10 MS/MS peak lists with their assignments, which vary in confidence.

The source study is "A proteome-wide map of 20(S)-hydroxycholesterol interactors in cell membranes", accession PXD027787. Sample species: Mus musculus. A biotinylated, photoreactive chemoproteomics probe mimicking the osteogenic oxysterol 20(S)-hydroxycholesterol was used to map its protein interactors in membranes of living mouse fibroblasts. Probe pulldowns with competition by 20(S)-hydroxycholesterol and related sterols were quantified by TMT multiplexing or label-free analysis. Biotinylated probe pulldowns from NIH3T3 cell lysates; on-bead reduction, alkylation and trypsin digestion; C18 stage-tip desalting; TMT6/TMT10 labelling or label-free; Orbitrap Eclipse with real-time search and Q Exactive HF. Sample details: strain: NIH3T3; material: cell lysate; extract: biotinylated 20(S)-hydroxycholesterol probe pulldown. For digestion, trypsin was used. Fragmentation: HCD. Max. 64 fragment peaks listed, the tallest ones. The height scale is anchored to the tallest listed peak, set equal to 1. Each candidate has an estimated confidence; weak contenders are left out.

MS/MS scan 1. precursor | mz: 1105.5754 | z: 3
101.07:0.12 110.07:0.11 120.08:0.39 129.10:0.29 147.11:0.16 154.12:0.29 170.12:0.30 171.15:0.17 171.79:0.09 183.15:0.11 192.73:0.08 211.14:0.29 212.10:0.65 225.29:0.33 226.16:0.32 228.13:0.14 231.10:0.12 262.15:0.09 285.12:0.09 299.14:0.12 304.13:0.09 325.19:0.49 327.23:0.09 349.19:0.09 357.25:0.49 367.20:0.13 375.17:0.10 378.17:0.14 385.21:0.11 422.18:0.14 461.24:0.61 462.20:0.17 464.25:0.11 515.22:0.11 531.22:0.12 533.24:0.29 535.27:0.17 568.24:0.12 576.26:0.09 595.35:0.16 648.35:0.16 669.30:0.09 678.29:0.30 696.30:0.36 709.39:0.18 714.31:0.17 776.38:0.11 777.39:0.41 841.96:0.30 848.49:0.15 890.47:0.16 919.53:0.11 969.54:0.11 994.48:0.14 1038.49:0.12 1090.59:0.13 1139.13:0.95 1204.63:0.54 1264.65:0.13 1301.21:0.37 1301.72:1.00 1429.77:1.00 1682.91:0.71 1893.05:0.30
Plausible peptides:
1. FSSGATYPNIPLSSPLPGVPKPIFATVDGQEK (90%)
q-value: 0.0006
Marked peaks: [(1301.72, "y25++ iso1"), (1429.77, "y13"), (1139.13, "y22++"), (1682.91, "y16"), (212.10, "int PN"), (461.24, "y4"), (1204.63, "y11"), (325.19, "int PNI"), (120.08, "immonium F"), (1301.21, "y25++"), (696.30, "b7-H2O"), (226.16, "int PK"), (1893.05, "y18"), (841.96, "y16++"), (129.10, "y1-H2O"), (211.14, "int IP"), (533.24, "b6-H2O"), (714.31, "b7"), (147.11, "y1"), (595.35, "int PLSSPL"), (228.13, "int NI"), (994.48, "y9"), (1090.59, "y21++"), (101.07, "immonium Q"), (1038.49, "b10"), (183.15, "int IP-CO"), (776.38, "y7"), (375.17, "int YPN"), (576.26, "y5"), (304.13, "b3-H2O")]

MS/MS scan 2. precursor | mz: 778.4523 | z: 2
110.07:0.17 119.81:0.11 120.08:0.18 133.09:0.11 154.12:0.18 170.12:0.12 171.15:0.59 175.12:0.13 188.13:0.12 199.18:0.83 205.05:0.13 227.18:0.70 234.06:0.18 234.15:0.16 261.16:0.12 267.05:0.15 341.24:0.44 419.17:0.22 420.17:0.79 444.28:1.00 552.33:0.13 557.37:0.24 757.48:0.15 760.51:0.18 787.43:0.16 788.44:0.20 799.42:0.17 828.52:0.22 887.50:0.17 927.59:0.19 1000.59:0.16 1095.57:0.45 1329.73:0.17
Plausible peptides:
1. LLADSEVASILPISK (99%)
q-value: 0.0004
Marked peaks: [(444.28, "y4"), (199.18, "a2"), (227.18, "b2"), (557.37, "y5"), (828.52, "y8"), (927.59, "y9"), (1329.73, "y13"), (799.42, "b8"), (234.15, "y2"), (757.48, "y7")]

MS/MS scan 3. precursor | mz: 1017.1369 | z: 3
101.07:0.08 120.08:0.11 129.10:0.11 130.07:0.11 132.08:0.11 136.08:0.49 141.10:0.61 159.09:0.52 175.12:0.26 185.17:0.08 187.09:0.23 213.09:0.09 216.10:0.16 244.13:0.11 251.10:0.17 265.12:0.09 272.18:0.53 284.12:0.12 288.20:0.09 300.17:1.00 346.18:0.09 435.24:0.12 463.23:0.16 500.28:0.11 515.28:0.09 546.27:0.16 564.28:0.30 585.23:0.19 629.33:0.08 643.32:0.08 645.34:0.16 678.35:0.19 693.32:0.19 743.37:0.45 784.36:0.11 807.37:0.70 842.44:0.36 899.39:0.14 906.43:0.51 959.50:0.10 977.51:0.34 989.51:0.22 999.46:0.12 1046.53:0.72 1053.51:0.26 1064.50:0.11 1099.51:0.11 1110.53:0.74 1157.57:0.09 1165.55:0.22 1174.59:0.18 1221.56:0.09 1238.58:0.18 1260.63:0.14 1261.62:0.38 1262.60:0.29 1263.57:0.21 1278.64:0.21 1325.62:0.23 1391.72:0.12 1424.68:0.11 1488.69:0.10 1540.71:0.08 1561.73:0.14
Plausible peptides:
1. LWYTVDKAPDAWDYSQGFVNEEM[+15.9949]IR (99%)
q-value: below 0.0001
Marked peaks: [(300.17, "b2"), (1110.53, "y9"), (1046.53, "y9-CH4SO"), (807.37, "y6"), (272.18, "a2"), (159.09, "immonium W"), (906.43, "y7"), (136.08, "immonium Y"), (743.37, "y6-CH4SO"), (1261.62, "y11-CH4SO"), (842.44, "y7-CH4SO"), (977.51, "b8"), (564.28, "b4"), (175.12, "y1"), (1053.51, "y8"), (1325.62, "y11"), (989.51, "y8-CH4SO"), (693.32, "y5"), (585.23, "int PDAWD"), (1174.59, "y10-CH4SO"), (1238.58, "y10"), (251.10, "int YS"), (216.10, "int SQ"), (645.34, "b5-H2O"), (463.23, "b3"), (546.27, "b4-H2O"), (1561.73, "b13"), (1260.63, "b11"), (284.12, "int APD"), (435.24, "y3"), (500.28, "y4-CH4SO"), (1424.68, "y12-CH4SO"), (120.08, "immonium F"), (244.13, "int DK"), (959.50, "b8-H2O"), (1488.69, "y12"), (265.12, "int YT"), (213.09, "int PD"), (1221.56, "y10-NH3"), (288.20, "y2"), (629.33, "y5-CH4SO"), (101.07, "immonium Q")]

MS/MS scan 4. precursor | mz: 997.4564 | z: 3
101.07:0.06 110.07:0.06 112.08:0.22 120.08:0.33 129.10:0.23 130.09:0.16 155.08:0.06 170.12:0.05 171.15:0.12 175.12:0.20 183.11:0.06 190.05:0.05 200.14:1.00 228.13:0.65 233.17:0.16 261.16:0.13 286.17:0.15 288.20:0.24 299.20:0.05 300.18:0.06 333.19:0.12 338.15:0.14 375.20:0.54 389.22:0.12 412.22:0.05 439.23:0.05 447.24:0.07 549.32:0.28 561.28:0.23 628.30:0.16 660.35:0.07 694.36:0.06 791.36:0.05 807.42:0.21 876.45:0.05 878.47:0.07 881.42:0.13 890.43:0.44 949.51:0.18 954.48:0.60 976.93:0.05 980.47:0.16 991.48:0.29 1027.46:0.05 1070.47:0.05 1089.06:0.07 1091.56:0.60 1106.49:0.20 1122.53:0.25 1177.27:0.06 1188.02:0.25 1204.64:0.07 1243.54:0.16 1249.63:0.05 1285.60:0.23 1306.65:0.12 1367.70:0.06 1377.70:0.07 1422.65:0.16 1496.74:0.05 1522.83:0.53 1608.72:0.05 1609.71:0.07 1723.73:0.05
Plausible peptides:
1. [+42.0106]-M[+15.9949]EM[+15.9949]EKEFEEIDKAGNWAAIYQDIR (90%)
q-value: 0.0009
Marked peaks: [(120.08, "immonium F"), (288.20, "y2"), (175.12, "y1"), (949.51, "y8"), (1306.65, "y11"), (878.47, "y7"), (1377.70, "y12"), (101.07, "immonium Q"), (694.36, "y5"), (190.05, "b1"), (1723.73, "b14-H2O"), (1249.63, "y10")]
Probably mixed in: NIFLQYASTEVDGEHYMTPEDFVQR (3+, m/z 997.13): b2 228.13, b3 375.20, y4 549.32, y7 890.43, y8 991.48, y9 1122.53, y10 1285.60, y11 1422.65, y13 1608.72

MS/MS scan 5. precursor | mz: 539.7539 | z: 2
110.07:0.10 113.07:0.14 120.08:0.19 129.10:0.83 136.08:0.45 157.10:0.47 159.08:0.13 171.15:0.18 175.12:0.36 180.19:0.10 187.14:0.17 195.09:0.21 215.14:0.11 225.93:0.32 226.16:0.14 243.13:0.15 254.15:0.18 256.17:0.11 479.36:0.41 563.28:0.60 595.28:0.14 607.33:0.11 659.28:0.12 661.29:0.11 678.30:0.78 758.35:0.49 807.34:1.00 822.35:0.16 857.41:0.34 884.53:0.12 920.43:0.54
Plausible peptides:
1. GTLEDMAWR (99%)
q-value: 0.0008
Marked peaks: [(807.34, "y6"), (678.30, "y5"), (563.28, "y4"), (920.43, "y7"), (175.12, "y1"), (254.15, "b3-H2O"), (159.08, "b2")]

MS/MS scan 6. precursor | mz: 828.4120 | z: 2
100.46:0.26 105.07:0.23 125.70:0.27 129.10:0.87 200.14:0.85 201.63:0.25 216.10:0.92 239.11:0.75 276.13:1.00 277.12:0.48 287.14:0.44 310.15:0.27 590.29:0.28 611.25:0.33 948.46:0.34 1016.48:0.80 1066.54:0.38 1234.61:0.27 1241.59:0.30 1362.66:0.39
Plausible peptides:
1. SQAKPGAPGGTGGPAQQF (90%)
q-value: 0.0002
Marked peaks: [(276.13, "y2-H2O"), (216.10, "b2"), (200.14, "int AK"), (1016.48, "y11"), (277.12, "y2-NH3"), (287.14, "b3"), (1362.66, "b16"), (1066.54, "b13"), (1241.59, "y14"), (590.29, "y5"), (1234.61, "b15")]

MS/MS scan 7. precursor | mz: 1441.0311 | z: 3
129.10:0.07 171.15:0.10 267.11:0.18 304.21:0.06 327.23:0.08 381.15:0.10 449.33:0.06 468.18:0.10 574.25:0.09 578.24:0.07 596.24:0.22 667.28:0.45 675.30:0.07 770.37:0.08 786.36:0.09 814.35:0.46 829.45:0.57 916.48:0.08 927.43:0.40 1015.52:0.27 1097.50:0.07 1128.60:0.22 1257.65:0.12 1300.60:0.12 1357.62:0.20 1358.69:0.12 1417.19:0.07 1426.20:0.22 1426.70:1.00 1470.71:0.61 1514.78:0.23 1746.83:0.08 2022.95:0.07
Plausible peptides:
1. [+42.0106]-SHNSQAFLSTNAGLPPSYETIKEEYGVTELGEPSNSAVVR (90%)
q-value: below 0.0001
Marked peaks: [(1470.71, "b14"), (829.45, "y8"), (814.35, "b7"), (667.28, "b6"), (927.43, "b8"), (1015.52, "y10"), (1514.78, "y15"), (1426.20, "y26++"), (596.24, "b5"), (1128.60, "y11"), (1357.62, "b13"), (267.11, "b2"), (1300.60, "b12"), (1257.65, "y12"), (1358.69, "y13"), (381.15, "b3"), (468.18, "b4"), (786.36, "a7"), (574.25, "int PPSYE"), (1746.83, "b32++"), (675.30, "int PPSYET"), (1417.19, "y26-H2O++"), (1097.50, "b10-H2O"), (578.24, "b5-H2O")]

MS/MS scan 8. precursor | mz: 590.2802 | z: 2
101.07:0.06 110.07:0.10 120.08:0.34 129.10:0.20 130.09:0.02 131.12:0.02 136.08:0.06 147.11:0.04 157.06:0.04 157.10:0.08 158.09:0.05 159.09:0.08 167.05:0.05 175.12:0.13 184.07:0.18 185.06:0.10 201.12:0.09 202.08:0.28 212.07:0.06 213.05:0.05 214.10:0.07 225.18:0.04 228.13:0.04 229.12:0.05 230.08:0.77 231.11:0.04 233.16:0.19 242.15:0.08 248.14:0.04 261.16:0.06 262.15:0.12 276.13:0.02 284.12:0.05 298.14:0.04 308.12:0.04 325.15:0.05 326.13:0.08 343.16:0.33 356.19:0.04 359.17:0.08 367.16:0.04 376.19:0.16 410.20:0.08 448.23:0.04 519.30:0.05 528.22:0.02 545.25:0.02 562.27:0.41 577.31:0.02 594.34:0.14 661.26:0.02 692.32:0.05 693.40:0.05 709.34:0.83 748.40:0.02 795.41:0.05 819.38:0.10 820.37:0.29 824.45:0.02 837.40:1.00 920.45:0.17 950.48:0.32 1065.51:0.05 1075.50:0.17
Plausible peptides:
1. NDIQFWNSR (99%)
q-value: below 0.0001
Marked peaks: [(837.40, "y6"), (709.34, "y5"), (230.08, "b2"), (562.27, "y4"), (120.08, "immonium F"), (343.16, "b3"), (950.48, "y7"), (820.37, "y6-NH3"), (202.08, "a2"), (376.19, "y3"), (175.12, "y1"), (262.15, "y2"), (819.38, "y6-H2O"), (201.12, "int DI-CO"), (159.09, "immonium W"), (410.20, "y6-H2O++"), (242.15, "int IQ"), (359.17, "y3-NH3"), (326.13, "b3-NH3"), (101.07, "immonium Q"), (212.07, "b2-H2O"), (158.09, "y1-NH3"), (1065.51, "y8"), (325.15, "b3-H2O"), (692.32, "y5-NH3"), (213.05, "b2-NH3"), (229.12, "int DI"), (248.14, "int QF-CO"), (545.25, "y4-NH3"), (276.13, "int QF")]

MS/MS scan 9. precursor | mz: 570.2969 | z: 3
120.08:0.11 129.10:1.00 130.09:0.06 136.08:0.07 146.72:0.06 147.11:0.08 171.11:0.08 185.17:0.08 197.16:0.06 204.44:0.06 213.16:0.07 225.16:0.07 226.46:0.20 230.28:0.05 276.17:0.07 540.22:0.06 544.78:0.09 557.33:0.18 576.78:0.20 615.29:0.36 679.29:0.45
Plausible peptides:
1. KLVTDPTFKPC[+57.0215]QM[+15.9949]K (60%)
Marked peaks: [(129.10, "y1-H2O"), (679.29, "y5"), (615.29, "y5-CH4SO"), (576.78, "y9++"), (557.33, "b5"), (120.08, "immonium F"), (544.78, "y9-CH4SO++"), (147.11, "y1"), (225.16, "b2-NH3"), (130.09, "y1-NH3")]

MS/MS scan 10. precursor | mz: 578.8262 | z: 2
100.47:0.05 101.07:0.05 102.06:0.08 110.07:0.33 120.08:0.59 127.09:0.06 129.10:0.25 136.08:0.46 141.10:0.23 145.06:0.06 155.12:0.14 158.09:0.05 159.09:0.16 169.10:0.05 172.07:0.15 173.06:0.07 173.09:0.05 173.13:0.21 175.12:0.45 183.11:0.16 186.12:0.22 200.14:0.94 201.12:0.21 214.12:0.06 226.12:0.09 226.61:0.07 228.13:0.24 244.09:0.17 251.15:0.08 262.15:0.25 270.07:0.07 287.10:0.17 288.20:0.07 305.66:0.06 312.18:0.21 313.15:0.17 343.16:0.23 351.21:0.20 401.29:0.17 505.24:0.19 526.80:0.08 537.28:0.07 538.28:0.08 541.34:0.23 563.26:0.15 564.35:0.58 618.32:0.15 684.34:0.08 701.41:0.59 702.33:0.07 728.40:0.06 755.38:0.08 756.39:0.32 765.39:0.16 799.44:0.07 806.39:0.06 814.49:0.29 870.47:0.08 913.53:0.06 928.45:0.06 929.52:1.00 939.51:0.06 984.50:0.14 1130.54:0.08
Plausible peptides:
1. NIDLHYIIR (99%)
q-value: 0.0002
Marked peaks: [(929.52, "y7"), (200.14, "a2"), (701.41, "y5"), (564.35, "y4"), (136.08, "immonium Y"), (175.12, "y1"), (110.07, "immonium H"), (814.49, "y6"), (228.13, "b2"), (343.16, "b3"), (351.21, "y5++"), (401.29, "y3"), (251.15, "int LH"), (288.20, "y2"), (158.09, "y1-NH3")]